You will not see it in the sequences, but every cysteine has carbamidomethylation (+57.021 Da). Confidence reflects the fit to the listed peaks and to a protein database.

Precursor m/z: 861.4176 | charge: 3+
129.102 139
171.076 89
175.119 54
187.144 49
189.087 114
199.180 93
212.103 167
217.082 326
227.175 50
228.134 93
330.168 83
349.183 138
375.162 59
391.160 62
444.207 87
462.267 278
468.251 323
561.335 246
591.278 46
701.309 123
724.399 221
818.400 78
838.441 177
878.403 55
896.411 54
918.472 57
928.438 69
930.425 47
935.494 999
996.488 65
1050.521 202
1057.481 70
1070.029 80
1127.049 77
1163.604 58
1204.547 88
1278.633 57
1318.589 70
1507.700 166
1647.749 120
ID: TDLNFENLKGGDDLDPNYVLSSR [99%]
Chemical formula: C111H172N30O41; Error: +0.5 ppm; Matched intensity: 81%; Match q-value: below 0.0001; Precursor neutral mass: 2581.231 Da; Order taken from the database: T1-D2, E6-L8, G10-D12
Ion assignments:
y1: 175.119
y3: 349.183
y4: 462.267
y5: 561.335
y6: 724.399
y7: 838.441
y8: 935.494
y8 2+: 468.251
y9: 1050.521
y10: 1163.604
y11: 1278.633
y14: 1507.700
y15 2+: 818.400
y18 2+: 996.488
y19 2+: 1070.029
y20 2+: 1127.049
b2: 217.082
b3: 330.168
b4: 444.207
b5: 591.278
b15: 1647.749
y8-NH3: 918.472
b8-NH3: 930.425
a2: 189.087
internal PN: 212.103
internal LN: 228.134
internal NFE: 391.160

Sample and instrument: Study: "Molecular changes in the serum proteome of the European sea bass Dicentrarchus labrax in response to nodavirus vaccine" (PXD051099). The sample comes from Dicentrarchus labrax. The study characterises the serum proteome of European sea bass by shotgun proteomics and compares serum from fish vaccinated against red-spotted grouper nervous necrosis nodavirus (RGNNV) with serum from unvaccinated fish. Sample conditions: material: blood serum. Proteins were proteolysed with trypsin. Mass spectrometer: Orbitrap Exploris 480.